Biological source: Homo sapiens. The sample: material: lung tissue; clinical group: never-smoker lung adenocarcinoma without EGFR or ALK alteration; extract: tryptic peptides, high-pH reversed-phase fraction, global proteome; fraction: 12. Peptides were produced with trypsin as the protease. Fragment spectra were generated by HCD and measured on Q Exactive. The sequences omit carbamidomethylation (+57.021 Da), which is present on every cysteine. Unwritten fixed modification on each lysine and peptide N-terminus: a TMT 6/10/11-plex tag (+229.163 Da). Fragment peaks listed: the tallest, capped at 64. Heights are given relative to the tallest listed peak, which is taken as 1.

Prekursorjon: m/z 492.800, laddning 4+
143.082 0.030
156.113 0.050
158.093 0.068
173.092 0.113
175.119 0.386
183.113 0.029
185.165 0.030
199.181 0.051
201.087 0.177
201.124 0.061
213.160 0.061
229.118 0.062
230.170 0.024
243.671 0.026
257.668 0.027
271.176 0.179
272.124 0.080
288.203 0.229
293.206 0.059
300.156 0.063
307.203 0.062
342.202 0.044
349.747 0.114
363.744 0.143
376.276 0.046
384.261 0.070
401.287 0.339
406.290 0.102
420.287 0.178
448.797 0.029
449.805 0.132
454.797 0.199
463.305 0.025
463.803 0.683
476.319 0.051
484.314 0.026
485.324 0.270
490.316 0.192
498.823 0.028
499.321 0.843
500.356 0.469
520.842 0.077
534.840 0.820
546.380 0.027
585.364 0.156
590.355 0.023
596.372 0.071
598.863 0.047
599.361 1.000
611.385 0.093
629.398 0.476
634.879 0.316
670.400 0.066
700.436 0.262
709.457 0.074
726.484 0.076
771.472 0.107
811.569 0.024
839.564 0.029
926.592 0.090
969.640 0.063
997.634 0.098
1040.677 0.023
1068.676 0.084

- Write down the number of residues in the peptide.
  16 residues long.

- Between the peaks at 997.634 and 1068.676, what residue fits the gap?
  The separation is 71.042, consistent with alanine (A) at residue mass 71.037.

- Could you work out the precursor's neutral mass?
  (m/z − 1.00728) × 4 = 1967.171 Da.

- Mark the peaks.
  AA internal = 143.08, y1-NH3 = 158.09, AE-CO internal = 173.09, y1 = 175.12, LS-H2O internal = 183.11, VL-CO internal = 185.17, AE internal = 201.09, LS internal = 201.12, VL internal = 213.16, EV internal = 229.12, intact tag = 230.17, b2²⁺ = 257.67, y2-NH3 = 271.18, AAE internal = 272.12, y2 = 288.20, AEV internal = 300.16, b3²⁺ = 307.20, EVI internal = 342.20, b4²⁺ = 363.74, y3-NH3 = 384.26, y3 = 401.29, b5²⁺ = 420.29, b6-H2O²⁺ = 454.80, b6²⁺ = 463.80, b7-H2O²⁺ = 490.32, b7²⁺ = 499.32, y4 = 500.36, b8²⁺ = 534.84, b9-H2O²⁺ = 590.36, b3-NH3 = 596.37, b9²⁺ = 599.36, y5-H2O = 611.39, y5 = 629.40, b10²⁺ = 634.88, b11²⁺ = 670.40, y6 = 700.44, b4-NH3 = 709.46, b4 = 726.48, y7 = 771.47, a5 = 811.57, b5 = 839.56, b6 = 926.59, a7 = 969.64, b7 = 997.63, a8 = 1040.68, b8 = 1068.68

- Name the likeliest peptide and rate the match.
  * RQVLLSAAEAAEVILR	firm, 99%

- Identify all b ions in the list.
  b2, b3, b4, b5, b6, b7, b8, b9, b10 and b11.

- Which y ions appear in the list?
  y1, y2, y3, y4, y5, y6 and y7.